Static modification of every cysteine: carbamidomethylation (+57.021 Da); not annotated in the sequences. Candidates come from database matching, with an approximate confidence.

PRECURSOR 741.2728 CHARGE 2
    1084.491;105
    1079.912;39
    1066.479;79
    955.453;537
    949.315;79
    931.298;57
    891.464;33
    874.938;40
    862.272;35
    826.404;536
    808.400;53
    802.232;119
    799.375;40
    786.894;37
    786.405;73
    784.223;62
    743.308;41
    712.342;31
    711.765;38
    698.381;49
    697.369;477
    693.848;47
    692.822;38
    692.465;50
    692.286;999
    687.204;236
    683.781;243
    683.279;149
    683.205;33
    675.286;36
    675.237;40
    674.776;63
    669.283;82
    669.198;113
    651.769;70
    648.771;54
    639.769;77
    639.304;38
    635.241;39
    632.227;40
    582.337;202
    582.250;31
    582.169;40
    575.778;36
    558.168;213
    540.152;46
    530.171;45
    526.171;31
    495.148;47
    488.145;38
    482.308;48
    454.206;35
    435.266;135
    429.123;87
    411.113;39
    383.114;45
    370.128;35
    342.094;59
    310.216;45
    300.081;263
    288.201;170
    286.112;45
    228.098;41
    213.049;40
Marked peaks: 288.201 is y2 +LR, 435.266 is y3 +F, 582.337 is y4 +F, 697.369 is y5 +D, 826.404 is y6 +E, 955.453 is y7 +E, 1084.491 is y8 +E, 808.400 is y6-H2O, 1066.479 is y8-H2O, 675.237 is y10-NH3^2+, 300.081 is b3-H3PO4, 429.123 is b4-H3PO4, 558.168 is b5-H3PO4, 687.204 is b6-H3PO4, 802.232 is b7-H3PO4, 949.315 is b8-H3PO4, 692.286 is parent-H3PO4^2+
Best match: DS[Phospho]DEEEDFFLR, 99%
Molecular formula: C60H85N14O28P | Mass error: -5.7 ppm | Explained intensity: 63% | Bond coverage: 7 of 10 | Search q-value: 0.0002 | Protein match: Vesicle-associated membrane protein 4 (VAMP4, O75379) | Protein positions: 29-39 | Species: Homo sapiens | Peptide ends: one end was not made by the enzyme | Stretches of unproven order: D1-D3, L10-R11

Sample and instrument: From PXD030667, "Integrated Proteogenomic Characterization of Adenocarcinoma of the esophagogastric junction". Sampled organism(s): Homo sapiens. Proteogenomic study of adenocarcinoma of the esophagogastric junction (AEG), profiling the proteome and phosphoproteome of tumor tissues and paired normal adjacent tissues from 103 untreated patients. Tumor versus normal differences and proteomic subtypes of tumors were examined. Protease used: trypsin. Data were collected on autoflex.